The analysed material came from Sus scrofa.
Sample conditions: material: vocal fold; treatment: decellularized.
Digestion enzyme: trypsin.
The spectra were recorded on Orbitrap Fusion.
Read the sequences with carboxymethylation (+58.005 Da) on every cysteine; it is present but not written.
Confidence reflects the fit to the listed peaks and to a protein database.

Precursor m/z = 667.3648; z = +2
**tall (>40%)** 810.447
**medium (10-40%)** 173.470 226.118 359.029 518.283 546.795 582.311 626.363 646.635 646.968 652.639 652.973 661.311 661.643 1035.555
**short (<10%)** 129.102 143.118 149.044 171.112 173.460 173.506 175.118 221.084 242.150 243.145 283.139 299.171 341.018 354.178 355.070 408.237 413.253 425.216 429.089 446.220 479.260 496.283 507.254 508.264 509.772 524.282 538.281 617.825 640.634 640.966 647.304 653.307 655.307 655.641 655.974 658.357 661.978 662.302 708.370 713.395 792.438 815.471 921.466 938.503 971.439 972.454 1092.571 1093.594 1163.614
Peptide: VAAGPQPSPGPSLR, 99%
Formula: C58H96N18O18; Theoretical neutral mass: 1332.7150 Da; Precursor mass error: +0.0 ppm; Bonds covered: 9 of 13
Peaks accounted for: y1 (175.118), y6 (626.363), y7 (713.395), y8 (810.447), y9 (938.503), y10 (1035.555), y10++ (518.283), y11 (1092.571), y11++ (546.795), y12 (1163.614), y12++ (582.311), y13++ (617.825), b2 (171.112), b3 (242.150), b4 (299.171), b6 (524.282), b8 (708.370), y8-H2O (792.438), y10-NH3++ (509.772), y11-NH3++ (538.281), b6-NH3 (507.254), a2 (143.118), parent-H2O++ (658.357), internal PQ (226.118), internal GPQ (283.139), internal AGPQ (354.178)